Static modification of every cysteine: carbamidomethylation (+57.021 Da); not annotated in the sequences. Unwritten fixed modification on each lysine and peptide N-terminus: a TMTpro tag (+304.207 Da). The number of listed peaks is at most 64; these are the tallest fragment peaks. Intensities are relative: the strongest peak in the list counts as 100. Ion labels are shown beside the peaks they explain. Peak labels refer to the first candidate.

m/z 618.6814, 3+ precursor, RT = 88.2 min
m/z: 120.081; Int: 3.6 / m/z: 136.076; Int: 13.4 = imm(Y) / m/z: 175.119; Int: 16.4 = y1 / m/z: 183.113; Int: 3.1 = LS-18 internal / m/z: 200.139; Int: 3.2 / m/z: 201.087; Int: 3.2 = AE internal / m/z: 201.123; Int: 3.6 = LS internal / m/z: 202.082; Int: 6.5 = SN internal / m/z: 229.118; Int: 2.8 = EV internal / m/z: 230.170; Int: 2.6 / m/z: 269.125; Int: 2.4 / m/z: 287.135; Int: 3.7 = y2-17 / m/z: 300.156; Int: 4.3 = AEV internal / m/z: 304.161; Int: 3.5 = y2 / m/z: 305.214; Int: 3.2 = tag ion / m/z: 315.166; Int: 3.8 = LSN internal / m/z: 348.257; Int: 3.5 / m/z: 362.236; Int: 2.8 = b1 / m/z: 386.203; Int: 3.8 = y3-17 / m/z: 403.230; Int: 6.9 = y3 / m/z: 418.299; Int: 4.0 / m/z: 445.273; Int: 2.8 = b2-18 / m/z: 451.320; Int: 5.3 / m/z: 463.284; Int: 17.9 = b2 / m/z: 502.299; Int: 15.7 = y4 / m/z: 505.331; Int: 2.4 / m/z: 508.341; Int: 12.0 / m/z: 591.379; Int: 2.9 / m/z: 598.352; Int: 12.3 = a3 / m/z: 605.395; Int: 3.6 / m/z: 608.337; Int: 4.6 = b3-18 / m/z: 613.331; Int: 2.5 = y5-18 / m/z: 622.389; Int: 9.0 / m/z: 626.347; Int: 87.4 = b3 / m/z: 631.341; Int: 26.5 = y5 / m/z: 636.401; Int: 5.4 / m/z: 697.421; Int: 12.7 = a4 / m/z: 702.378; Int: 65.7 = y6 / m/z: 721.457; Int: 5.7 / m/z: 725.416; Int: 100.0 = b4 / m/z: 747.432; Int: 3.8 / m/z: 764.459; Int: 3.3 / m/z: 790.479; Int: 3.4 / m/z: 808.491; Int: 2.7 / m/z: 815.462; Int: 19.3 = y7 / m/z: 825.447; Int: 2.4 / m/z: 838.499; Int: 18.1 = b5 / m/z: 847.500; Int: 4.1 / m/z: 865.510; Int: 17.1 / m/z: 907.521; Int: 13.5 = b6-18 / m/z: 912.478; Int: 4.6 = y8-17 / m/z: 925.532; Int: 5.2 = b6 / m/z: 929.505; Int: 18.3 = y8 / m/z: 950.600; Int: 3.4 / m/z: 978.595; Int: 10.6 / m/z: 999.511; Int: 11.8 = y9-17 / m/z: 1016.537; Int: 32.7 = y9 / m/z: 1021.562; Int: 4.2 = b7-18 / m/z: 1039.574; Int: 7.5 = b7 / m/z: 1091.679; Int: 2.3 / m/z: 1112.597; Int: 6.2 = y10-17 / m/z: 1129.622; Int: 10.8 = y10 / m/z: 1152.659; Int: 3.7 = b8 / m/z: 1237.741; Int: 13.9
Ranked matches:
#1 GTYVLSNLAEVVER (confidence 99%)
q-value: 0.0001 | Source protein: F-box protein 22 (Fbxo22, Q32Q88) | Protein positions: 15-28 | Measured neutral mass: 1853.022 Da

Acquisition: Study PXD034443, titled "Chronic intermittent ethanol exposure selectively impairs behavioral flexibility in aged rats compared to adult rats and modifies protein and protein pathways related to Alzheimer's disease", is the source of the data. Biological source: Rattus norvegicus. Experimental condition: material: hippocampus; time: aged (70 weeks old at start); tmt mix: ethanol gavage and water gavage rats; fraction: 3. Digest: trypsin. Instrument | Q Exactive HF.